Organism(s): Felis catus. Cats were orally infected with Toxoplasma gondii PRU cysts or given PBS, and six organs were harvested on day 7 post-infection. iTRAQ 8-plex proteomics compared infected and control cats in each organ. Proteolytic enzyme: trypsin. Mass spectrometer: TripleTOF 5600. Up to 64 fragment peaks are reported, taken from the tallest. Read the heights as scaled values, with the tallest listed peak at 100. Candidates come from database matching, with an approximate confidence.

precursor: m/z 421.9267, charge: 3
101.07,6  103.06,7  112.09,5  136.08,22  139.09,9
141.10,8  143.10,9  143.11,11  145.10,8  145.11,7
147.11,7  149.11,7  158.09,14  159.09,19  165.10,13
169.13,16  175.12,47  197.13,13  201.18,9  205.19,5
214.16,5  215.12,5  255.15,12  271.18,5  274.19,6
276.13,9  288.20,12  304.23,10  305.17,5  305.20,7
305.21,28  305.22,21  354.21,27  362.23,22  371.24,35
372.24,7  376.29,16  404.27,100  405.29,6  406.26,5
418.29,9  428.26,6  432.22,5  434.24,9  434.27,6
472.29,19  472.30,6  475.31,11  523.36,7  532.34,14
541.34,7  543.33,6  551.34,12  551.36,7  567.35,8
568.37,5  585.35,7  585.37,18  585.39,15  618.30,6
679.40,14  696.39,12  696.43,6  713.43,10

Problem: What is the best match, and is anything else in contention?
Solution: [iTRAQ8plex]-VFQLTPVR (prob. 0.99)

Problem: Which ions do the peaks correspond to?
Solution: 112.09 [imm. R-NH3], 158.09 [y1-NH3], 175.12 [y1], 274.19 [y2], 276.13 [int(FQ)], 305.21 [tag ion], 354.21 [y3-NH3], 371.24 [y3], 376.29 [a1], 404.27 [b1], 472.29 [y4], 523.36 [a2], 567.35 [y5-H2O], 585.37 [y5], 679.40 [b3], 696.39 [y6-NH3], 713.43 [y6]

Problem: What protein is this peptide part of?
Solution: Collagen type XXVIII alpha 1 chain (COL28A1, A0ABI7WG28), residues 79 to 86.